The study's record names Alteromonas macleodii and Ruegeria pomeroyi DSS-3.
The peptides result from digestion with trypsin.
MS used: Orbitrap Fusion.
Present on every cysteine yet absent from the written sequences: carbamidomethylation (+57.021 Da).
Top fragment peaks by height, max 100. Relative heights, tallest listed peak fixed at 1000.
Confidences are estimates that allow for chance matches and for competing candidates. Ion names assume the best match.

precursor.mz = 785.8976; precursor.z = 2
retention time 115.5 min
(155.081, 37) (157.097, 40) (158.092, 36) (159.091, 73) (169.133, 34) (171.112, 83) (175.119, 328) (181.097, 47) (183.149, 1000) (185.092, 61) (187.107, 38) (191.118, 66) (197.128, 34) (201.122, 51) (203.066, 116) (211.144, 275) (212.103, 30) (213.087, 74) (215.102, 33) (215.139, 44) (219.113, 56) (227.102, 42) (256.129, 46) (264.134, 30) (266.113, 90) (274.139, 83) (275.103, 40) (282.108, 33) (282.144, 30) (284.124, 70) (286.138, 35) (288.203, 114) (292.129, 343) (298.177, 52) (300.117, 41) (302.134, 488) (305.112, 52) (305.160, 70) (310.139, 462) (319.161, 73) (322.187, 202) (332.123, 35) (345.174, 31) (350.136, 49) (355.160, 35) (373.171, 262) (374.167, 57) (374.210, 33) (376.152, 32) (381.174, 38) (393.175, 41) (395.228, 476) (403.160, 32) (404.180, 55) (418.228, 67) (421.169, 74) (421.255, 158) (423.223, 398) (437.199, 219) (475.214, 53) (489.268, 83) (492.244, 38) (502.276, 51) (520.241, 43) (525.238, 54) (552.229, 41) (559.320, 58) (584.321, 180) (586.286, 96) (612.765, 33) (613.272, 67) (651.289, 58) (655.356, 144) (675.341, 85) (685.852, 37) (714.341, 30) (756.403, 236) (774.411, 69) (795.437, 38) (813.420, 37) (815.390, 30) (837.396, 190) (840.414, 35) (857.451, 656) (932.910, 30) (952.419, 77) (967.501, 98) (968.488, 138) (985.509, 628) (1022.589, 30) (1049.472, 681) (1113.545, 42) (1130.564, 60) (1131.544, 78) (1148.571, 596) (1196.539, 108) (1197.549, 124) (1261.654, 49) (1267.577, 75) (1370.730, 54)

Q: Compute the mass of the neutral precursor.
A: 1569.781 Da, obtained as 2 × (m/z − 1.00728).

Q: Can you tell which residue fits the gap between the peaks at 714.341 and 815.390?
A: A residue mass of 101.048, that of threonine (T), matches the observed gap of 101.049.

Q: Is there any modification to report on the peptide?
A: Yes, it has cyclisation to pyroglutamate on the N-terminus.

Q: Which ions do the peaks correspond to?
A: y1 +R at 175.119, y2 +F at 322.187, y3 +V at 421.255, y4 +Y at 584.321, y5 +A at 655.356, y6 +T at 756.403, y7 +T at 857.451, y8 +Q at 985.509, y9 +Y at 1148.571, y10 +I at 1261.654, b2 +[Gln->pyro-Glu]-QT at 213.087, b3 +P at 310.139, b4 +I at 423.223, b5 +Y at 586.286, b6 +Q at 714.341, b7 +T at 815.390, y1-NH3 at 158.092, y2-NH3 at 305.160, y8-H2O at 967.501, y8-NH3 at 968.488, y9-H2O at 1130.564, y9-NH3 at 1131.544, b3-H2O at 292.129, a2 at 185.092, a3 at 282.144, a4 at 395.228, int PI-CO at 183.149, int PI at 211.144, int TTA-H2O at 256.129, int TTA at 274.139, int YQT at 393.175, int TTAY at 437.199

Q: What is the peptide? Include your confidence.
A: [Gln->pyro-Glu]-QTPIYQTTAYVFR
Estimated confidence: near certain, 99%
Likely co-fragmented peptide: GVPISPFDGHGQPYHIAGSDASGIVWAVGDK, 4+, precursor 784.38. Ions: b2 at 157.097, y3 at 319.161, y4 at 418.228, y5 at 489.268, y6 at 675.341, y7 at 774.411